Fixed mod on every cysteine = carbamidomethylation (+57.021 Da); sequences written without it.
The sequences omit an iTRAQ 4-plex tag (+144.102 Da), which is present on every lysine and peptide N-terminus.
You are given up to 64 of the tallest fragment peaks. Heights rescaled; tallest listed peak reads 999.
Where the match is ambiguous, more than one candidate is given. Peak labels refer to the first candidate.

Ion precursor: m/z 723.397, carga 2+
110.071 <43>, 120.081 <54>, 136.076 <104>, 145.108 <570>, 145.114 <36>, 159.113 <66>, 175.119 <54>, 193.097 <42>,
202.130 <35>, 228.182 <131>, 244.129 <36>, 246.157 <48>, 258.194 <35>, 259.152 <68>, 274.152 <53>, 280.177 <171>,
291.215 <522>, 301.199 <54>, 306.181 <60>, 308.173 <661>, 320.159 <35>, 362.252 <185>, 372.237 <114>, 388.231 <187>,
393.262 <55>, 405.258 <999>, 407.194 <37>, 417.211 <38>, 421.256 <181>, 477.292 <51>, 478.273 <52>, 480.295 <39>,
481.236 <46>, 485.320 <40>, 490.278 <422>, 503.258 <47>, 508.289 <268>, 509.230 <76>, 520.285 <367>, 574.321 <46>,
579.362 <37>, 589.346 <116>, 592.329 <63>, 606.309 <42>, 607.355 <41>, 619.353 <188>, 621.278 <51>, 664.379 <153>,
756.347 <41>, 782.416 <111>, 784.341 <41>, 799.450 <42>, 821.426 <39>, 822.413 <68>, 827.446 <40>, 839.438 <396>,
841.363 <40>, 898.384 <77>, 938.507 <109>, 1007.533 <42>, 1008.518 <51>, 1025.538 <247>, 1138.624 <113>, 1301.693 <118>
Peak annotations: 291.215 y1 | 405.258 y2 | 520.285 y3 | 619.353 y4 | 782.416 y5 | 839.438 y6 | 938.507 y7 | 1025.538 y8 | 1138.624 y9 | 308.173 b1 | 421.256 b2 | 508.289 b3 | 607.355 b4 | 664.379 b5 | 827.446 b6 | 388.231 y2-NH3 | 503.258 y3-NH3 | 821.426 y6-H2O | 822.413 y6-NH3 | 1007.533 y8-H2O | 1008.518 y8-NH3 | 490.278 b3-H2O | 589.346 b4-H2O | 280.177 a1 | 393.262 a2 | 480.295 a3 | 579.362 a4 | 799.450 a6 | 244.129 SVG internal | 320.159 VGY internal | 407.194 SVGY internal | 136.076 Y immonium | 145.108 whole tag
Peptide matches: {"YISVGYVDNK": "very high"}
Mods: only the fixed ones
Formula: C61[13C]6H104N14[15N]2O19
Theoretical neutral mass: 1444.7806 Da
Intensity explained: 77%
Backbone bonds with an ion: 9 of 9
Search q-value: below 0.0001

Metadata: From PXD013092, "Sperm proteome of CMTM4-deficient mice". Sample source (organism): Mus musculus. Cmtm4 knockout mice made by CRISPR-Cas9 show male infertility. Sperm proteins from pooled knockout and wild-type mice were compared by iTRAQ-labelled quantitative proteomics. Experimental condition: material: sperm; itraq mix: Cmtm4 knockout and wild type. Proteolysis was carried out with trypsin. The instrument used was Q Exactive.